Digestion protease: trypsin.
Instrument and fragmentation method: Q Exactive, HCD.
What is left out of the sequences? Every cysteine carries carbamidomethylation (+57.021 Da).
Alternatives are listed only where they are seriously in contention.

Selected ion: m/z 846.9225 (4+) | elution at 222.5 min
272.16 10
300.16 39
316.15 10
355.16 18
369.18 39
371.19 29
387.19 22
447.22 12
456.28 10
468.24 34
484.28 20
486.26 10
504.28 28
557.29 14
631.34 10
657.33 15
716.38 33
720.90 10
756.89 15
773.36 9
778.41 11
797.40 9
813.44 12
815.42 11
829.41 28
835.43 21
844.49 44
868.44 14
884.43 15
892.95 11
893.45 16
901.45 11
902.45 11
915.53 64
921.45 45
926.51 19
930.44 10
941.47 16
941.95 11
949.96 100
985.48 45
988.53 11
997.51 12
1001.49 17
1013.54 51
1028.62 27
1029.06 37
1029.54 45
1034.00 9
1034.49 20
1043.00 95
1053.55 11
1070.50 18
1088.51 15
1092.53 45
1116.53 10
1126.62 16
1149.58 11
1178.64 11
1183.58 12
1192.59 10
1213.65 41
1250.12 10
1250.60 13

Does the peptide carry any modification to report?
Modifications to report: none.

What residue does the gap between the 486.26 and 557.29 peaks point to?
Measured gap 71.03 versus residue mass 71.04: a match to alanine (A).

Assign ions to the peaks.
926.51 y9
1013.54 y10 +S
1126.62 y11 +I
1213.65 y12 +S
720.90 y14++ +NL
778.41 y15++ +D
835.43 y16++ +N
892.95 y17++ +D
921.45 y18++ +G
949.96 y19++ +G
985.48 y20++ +A
657.33 y20+++
1043.00 y21++ +D
1092.53 y22++ +V
1192.59 y24++ +SL
1250.12 y25++ +D
300.16 b3 +DAI
387.19 b4 +S
486.26 b5 +V
557.29 b6 +A
773.36 b8 +ES
1001.49 b10 +LD
1088.51 b11 +S
884.43 y17-NH3++
1034.00 y21-H2O++
1034.49 y21-NH3++
369.18 b4-H2O
468.24 b5-H2O
868.44 b9-H2O
1070.50 b11-H2O
1183.58 b12-H2O
272.16 a3
316.15 int SLD
893.45 y17++ isotope

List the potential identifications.
1. DAISVAESLDSLVDAGGDNDNLSISGSHSNLIAK	90%

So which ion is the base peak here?
m/z 949.96 corresponds to y19++, i.e. the last 19 residues (GGDNDNLSISGSHSNLIAK), charge 2+.

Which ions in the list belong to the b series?
b3, b4, b5, b6, b8, b10 and b11.

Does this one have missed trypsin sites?
Zero missed sites.